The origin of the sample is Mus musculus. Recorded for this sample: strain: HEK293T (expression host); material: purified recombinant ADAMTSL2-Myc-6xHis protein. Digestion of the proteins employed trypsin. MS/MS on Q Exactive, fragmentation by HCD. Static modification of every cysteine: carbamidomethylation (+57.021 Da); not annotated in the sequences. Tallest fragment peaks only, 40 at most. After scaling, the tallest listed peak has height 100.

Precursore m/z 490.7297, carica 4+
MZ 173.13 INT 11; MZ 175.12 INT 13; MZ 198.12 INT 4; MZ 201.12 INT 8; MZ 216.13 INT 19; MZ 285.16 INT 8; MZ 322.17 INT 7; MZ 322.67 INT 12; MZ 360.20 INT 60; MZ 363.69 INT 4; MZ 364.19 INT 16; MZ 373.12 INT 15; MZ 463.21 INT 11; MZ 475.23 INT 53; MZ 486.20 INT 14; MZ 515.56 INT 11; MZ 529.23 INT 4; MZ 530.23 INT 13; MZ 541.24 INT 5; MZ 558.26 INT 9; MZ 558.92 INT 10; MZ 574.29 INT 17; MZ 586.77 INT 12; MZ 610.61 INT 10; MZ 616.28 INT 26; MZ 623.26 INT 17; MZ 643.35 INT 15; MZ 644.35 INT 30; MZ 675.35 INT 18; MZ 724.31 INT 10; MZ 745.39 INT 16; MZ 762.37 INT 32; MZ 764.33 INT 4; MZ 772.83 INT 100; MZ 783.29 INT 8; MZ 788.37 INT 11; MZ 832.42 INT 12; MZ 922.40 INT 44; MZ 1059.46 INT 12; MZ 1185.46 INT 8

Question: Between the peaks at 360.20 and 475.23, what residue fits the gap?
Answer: The separation is 115.03, consistent with aspartate (D) at residue mass 115.03.

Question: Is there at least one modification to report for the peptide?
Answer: No modifications to list.

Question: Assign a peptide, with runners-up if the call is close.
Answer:
  ISSKPCDLHCSTVDGQR, probability 99%

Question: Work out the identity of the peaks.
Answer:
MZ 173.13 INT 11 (a2); MZ 175.12 INT 13 (y1); MZ 198.12 INT 4 (internal SK-18); MZ 201.12 INT 8 (b2); MZ 216.13 INT 19 (internal SK); MZ 285.16 INT 8 (unassigned); MZ 322.17 INT 7 (unassigned); MZ 322.67 INT 12 (unassigned); MZ 360.20 INT 60 (y3); MZ 363.69 INT 4 (unassigned); MZ 364.19 INT 16 (unassigned); MZ 373.12 INT 15 (internal PCD); MZ 463.21 INT 11 (unassigned); MZ 475.23 INT 53 (y4); MZ 486.20 INT 14 (internal PCDL); MZ 515.56 INT 11 (y13(3+)); MZ 529.23 INT 4 (unassigned); MZ 530.23 INT 13 (y9(2+)); MZ 541.24 INT 5 (unassigned); MZ 558.26 INT 9 (y14(3+)); MZ 558.92 INT 10 (unassigned); MZ 574.29 INT 17 (y5); MZ 586.77 INT 12 (unassigned); MZ 610.61 INT 10 (unassigned); MZ 616.28 INT 26 (y16(3+)); MZ 623.26 INT 17 (internal PCDLH); MZ 643.35 INT 15 (unassigned); MZ 644.35 INT 30 (unassigned); MZ 675.35 INT 18 (unassigned); MZ 724.31 INT 10 (y12(2+)); MZ 745.39 INT 16 (unassigned); MZ 762.37 INT 32 (y7); MZ 764.33 INT 4 (unassigned); MZ 772.83 INT 100 (y13(2+)); MZ 783.29 INT 8 (internal PCDLHC); MZ 788.37 INT 11 (b7); MZ 832.42 INT 12 (unassigned); MZ 922.40 INT 44 (y8); MZ 1059.46 INT 12 (y9); MZ 1185.46 INT 8 (unassigned)

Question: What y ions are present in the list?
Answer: y1, y3, y4, y5, y7, y8, y9, y12, y13, y14 and y16.

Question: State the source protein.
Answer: ADAMTS-like protein 2 (Adamtsl2, Q7TSK7), residues 143 to 159.